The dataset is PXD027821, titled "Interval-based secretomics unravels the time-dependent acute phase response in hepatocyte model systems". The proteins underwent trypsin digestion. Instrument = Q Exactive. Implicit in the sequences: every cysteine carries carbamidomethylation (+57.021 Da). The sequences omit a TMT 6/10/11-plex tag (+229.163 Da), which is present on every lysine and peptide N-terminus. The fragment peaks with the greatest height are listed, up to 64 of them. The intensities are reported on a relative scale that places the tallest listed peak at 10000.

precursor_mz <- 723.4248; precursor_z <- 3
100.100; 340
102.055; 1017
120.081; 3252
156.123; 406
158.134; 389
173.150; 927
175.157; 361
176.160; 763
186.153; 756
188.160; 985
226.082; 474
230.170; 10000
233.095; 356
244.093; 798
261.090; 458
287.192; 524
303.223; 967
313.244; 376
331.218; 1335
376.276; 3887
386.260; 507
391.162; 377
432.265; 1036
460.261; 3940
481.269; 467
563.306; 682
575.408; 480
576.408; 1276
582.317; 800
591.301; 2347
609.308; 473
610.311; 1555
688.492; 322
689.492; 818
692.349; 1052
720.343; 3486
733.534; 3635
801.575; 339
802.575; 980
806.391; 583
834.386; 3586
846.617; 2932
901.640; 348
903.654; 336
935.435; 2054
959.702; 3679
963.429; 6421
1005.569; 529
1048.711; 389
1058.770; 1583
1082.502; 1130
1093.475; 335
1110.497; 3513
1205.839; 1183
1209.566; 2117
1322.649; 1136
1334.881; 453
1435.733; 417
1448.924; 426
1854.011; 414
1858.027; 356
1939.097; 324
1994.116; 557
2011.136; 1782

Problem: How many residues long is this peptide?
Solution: 12 residues in total.

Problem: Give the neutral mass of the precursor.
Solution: Applying (m/z − 1.00728) × 3 yields 2167.253 Da.

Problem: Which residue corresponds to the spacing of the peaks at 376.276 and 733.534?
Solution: The two peaks differ by 357.258; this matches lysine (K) with a TMT 6/10/11-plex tag, residue mass 357.258.

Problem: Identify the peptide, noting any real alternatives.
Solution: TEMENEFVLIKK, 99%

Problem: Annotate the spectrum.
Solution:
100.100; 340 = ?
102.055; 1017 = E immonium
120.081; 3252 = F immonium
156.123; 406 = ?
158.134; 389 = ?
173.150; 927 = ?
175.157; 361 = ?
176.160; 763 = ?
186.153; 756 = ?
188.160; 985 = ?
226.082; 474 = int EN-18
230.170; 10000 = cleaved tag
233.095; 356 = int EM-28
244.093; 798 = int EN
261.090; 458 = int EM
287.192; 524 = ?
303.223; 967 = a1
313.244; 376 = ?
331.218; 1335 = b1
376.276; 3887 = y1
386.260; 507 = ?
391.162; 377 = int NEF
432.265; 1036 = a2
460.261; 3940 = b2
481.269; 467 = ?
563.306; 682 = a3
575.408; 480 = ?
576.408; 1276 = ?
582.317; 800 = ?
591.301; 2347 = b3
609.308; 473 = ?
610.311; 1555 = ?
688.492; 322 = ?
689.492; 818 = ?
692.349; 1052 = a4
720.343; 3486 = b4
733.534; 3635 = y2
801.575; 339 = ?
802.575; 980 = ?
806.391; 583 = a5
834.386; 3586 = b5
846.617; 2932 = y3
901.640; 348 = ?
903.654; 336 = ?
935.435; 2054 = a6
959.702; 3679 = y4
963.429; 6421 = b6
1005.569; 529 = ?
1048.711; 389 = ?
1058.770; 1583 = y5
1082.502; 1130 = a7
1093.475; 335 = b7-17
1110.497; 3513 = b7
1205.839; 1183 = y6
1209.566; 2117 = b8
1322.649; 1136 = b9
1334.881; 453 = y7
1435.733; 417 = b10
1448.924; 426 = y8
1854.011; 414 = ?
1858.027; 356 = ?
1939.097; 324 = ?
1994.116; 557 = ?
2011.136; 1782 = ?

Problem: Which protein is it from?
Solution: Keratin, type II cytoskeletal 8 (KRT8, P05787), residues 187 to 198.

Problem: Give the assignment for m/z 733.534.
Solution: m/z 733.534 is identified as y2, representing the last 2 residues (KK), charge 1+.

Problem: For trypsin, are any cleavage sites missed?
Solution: The missed-cleavage count is 1, with no cut after K11.

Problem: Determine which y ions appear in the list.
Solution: y1, y2, y3, y4, y5, y6, y7 and y8.